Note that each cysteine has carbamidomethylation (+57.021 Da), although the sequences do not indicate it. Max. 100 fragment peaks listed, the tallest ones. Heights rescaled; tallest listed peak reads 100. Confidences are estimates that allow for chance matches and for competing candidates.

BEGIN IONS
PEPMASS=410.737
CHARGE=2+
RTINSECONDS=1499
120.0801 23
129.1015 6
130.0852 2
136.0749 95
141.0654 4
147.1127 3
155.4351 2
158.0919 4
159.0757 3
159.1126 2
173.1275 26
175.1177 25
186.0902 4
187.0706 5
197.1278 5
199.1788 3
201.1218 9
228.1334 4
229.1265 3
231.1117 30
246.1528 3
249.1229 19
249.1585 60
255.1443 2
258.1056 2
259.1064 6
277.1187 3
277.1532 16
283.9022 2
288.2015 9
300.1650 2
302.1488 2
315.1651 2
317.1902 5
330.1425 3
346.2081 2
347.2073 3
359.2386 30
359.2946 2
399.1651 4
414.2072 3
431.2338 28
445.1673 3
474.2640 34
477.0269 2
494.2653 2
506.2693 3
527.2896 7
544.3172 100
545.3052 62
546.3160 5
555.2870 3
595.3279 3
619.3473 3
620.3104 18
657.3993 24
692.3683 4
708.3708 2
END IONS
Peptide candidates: {"YLLNAAR": "almost certain"}
PTMs: none
Molecular formula: C37H61N11O10
Theoretical neutral mass: 819.4603 Da
Share of listed intensity explained: 51%
Bond coverage: 6 of 6
Measured neutral mass: 819.459 Da
Marked peaks: {"136.0749": "imm Y", "158.0919": "y1-NH3", "175.1177": "y1", "228.1334": "int LN", "229.1265": "y2-NH3", "246.1528": "y2", "249.1585": "a2", "277.1532": "b2", "300.1650": "y3-NH3", "317.1902": "y3", "414.2072": "y4-NH3", "431.2338": "y4", "527.2896": "y5-NH3", "544.3172": "y5", "657.3993": "y6"}

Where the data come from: The sample is from Caenorhabditis elegans. Sample details: material: embryos; treatment: heat stress (26 °C); extract: GFP-Trap immunoprecipitation. The peptides come from proteins digested with trypsin. Tandem mass spectra were obtained on Orbitrap Exploris 480 by means of HCD fragmentation.